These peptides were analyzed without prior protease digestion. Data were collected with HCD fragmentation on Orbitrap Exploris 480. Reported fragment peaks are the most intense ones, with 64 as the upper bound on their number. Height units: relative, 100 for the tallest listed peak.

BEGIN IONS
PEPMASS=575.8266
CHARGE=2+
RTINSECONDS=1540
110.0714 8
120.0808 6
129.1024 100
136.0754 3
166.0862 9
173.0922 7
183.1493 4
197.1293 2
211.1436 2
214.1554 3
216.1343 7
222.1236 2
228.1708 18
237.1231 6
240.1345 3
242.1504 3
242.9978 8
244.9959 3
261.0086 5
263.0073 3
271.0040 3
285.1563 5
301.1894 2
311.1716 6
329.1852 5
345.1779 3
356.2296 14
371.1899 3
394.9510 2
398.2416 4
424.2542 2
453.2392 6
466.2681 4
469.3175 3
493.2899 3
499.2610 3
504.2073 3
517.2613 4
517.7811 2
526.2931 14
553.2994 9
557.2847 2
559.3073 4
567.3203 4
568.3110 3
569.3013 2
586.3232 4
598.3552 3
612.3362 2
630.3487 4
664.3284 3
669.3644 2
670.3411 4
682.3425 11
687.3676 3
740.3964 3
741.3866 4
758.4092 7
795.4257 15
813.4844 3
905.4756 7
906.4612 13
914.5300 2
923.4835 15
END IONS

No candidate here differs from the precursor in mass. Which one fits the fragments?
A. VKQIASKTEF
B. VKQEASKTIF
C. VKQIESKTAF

Result: C, VKQIESKTAF. How many b and y ions does each candidate match? 9 for A, 7 for B and 15 for C.

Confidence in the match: 99%
Identified fragments: [(120.0808, "imm. F"), (166.0862, "y1"), (173.0922, "internal TA"), (211.1436, "b2-17"), (214.1554, "internal QI-28"), (216.1343, "internal SK"), (228.1708, "b2"), (237.1231, "y2"), (242.1504, "internal QI"), (301.1894, "internal KTA"), (345.1779, "internal ESK"), (356.2296, "b3"), (371.1899, "internal QIE"), (398.2416, "b7-18(2+)"), (453.2392, "y8-18(2+)"), (466.2681, "y4"), (469.3175, "b4"), (493.2899, "b9(2+)"), (517.7811, "y9-17(2+)"), (526.2931, "y9(2+)"), (553.2994, "y5"), (567.3203, "precursor-17(2+)"), (598.3552, "b5"), (664.3284, "y6-18"), (682.3425, "y6"), (795.4257, "y7"), (813.4844, "b7"), (905.4756, "y8-18"), (906.4612, "y8-17"), (914.5300, "b8"), (923.4835, "y8")]